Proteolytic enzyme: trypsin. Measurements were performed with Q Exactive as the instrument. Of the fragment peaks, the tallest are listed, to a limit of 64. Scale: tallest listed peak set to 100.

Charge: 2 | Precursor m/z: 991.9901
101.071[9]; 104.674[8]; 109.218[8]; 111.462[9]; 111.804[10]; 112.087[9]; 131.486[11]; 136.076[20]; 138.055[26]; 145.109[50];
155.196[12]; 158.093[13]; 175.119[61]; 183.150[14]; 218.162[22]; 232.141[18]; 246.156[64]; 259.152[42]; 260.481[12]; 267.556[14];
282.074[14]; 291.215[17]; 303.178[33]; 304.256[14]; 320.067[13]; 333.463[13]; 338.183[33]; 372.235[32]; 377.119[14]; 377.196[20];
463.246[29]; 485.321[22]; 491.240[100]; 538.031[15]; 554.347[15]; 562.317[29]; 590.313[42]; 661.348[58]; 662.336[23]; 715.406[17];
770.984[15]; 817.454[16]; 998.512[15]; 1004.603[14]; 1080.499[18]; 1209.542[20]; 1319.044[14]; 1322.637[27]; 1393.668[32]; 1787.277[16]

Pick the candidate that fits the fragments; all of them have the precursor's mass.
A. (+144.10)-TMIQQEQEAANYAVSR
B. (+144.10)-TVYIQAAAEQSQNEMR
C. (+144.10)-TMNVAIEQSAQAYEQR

It is C, (+144.10)-TMNVAIEQSAQAYEQR. Matched b and y ions stand at 3 for A, 2 for B and 11 for C.

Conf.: high, 99%
Identified fragments: [(101.071, "immonium Q"), (112.087, "immonium R-NH3"), (136.076, "immonium Y"), (145.109, "intact tag"), (158.093, "y1-NH3"), (175.119, "y1"), (218.162, "a1"), (246.156, "b1"), (303.178, "y2"), (377.196, "b2"), (463.246, "a3"), (491.240, "b3"), (562.317, "a4"), (590.313, "b4"), (661.348, "b5"), (1080.499, "y9"), (1209.542, "y10"), (1322.637, "y11"), (1393.668, "y12")]